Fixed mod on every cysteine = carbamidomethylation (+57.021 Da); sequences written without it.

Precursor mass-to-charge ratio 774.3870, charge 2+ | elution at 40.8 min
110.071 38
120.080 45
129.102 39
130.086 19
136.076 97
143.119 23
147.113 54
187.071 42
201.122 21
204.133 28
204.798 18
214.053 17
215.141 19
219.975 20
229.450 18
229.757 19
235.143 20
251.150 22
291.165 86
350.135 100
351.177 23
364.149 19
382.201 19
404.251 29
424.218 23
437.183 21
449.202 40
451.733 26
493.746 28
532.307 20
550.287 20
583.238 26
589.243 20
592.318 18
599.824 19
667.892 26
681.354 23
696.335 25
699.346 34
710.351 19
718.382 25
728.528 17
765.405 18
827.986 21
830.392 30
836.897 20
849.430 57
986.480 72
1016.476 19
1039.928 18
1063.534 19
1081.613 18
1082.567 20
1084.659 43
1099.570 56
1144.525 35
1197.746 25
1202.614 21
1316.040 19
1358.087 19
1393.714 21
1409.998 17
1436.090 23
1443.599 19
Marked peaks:
ion	m/z
y1 +K	147.113
y2 +G	204.133
y3 +S	291.165
y4 +I	404.251
y5 +Q	532.307
y6 +W	718.382
y7 +M	849.430
y8 +H	986.480
y8^2	493.746
y9 +L	1099.570
y9^2	550.287
y10^2 +V	599.824
y11^2 +Y	681.354
b2 +GE	187.071
b3 +Y	350.135
b4 +V	449.202
b6 +LH	699.346
b7 +M	830.392
b8 +W	1016.476
b9 +Q	1144.525
y1-H2O	129.102
y1-NH3	130.086
internal IS	201.122
internal LH	251.150
immonium H	110.071
immonium Y	136.076
Candidate: GEYVLHMWQISGK (near certain, 99%)
Modifications: none | Elemental formula: C71H106N18O19S | Monoisotopic mass: 1546.7602 Da | Explained intensity: 56% | Precursor neutral mass: 1546.759 Da | Order taken from the database: G1-E2

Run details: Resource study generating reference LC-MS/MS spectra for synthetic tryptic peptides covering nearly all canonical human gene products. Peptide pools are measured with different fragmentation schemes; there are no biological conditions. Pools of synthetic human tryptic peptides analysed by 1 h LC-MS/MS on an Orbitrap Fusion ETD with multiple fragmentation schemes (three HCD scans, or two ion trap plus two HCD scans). The sample: run type: standard. Fragmented by HCD. These are synthetic peptides, not a digest.